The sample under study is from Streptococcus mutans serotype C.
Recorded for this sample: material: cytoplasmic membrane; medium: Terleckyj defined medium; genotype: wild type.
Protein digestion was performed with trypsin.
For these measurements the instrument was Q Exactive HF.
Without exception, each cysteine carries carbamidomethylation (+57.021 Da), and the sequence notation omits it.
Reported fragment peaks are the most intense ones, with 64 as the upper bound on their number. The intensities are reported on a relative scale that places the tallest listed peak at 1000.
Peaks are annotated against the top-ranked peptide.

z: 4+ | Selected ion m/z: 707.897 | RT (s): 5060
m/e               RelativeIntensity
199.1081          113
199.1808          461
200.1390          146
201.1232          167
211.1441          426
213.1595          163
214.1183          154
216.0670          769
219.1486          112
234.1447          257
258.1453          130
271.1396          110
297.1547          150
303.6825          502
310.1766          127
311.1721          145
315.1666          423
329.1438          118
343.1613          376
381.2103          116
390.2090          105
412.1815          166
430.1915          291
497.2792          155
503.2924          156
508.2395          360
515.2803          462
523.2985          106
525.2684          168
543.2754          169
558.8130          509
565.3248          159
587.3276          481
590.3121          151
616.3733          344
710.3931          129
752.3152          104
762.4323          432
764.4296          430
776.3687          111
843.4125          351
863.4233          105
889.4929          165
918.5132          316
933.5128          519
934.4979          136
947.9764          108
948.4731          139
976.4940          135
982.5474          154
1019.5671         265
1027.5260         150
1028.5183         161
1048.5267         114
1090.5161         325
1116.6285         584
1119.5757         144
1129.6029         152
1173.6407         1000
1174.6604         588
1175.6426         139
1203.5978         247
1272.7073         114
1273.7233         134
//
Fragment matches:
234.1447: y2
762.4323: y7
918.5132: y9
1019.5671: y10
1116.6285: y11
558.8130: y11^2
1173.6407: y12
587.3276: y12^2
1272.7073: y13
710.3931: y14^2
503.2924: b10^2
214.1183: int(GVG)
258.1453: int(IGS)
315.1666: int(TGVG)
Top hit: VGLGTPNRPIGSFLFVGPTGVGKTELSK
ID confidence: fairly confident
Cleavages seen: 9 of 27 | Protein match: ATP-dependent Clp protease ATP-binding subunit (IGS65_005135, A0AAX1JZI0) | Protein positions: 472-499 | Species: Streptococcus mutans | Stretches of unproven order: V1-I10, G11-L14, G20-V21, G22-L26, S27-K28